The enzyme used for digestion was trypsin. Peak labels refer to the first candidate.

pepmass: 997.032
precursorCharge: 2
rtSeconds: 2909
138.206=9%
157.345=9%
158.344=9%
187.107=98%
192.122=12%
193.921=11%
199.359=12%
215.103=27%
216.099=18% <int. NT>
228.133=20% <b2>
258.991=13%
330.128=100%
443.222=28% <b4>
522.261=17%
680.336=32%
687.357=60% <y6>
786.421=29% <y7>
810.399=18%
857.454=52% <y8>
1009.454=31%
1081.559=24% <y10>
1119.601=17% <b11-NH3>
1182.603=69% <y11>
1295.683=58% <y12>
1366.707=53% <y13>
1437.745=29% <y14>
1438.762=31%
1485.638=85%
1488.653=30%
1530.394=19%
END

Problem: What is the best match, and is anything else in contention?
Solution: INTNIAALTSHAVGVQNNR
Confidence in the match: almost certain, 99%
Next best: n/a

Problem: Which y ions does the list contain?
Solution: y6, y7, y8, y10, y11, y12, y13 and y14.

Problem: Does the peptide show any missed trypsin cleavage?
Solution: Missed sites: 0.

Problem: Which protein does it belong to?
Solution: Flagellin B (flaB, Q07911, Helicobacter pylori), residues 5 to 23.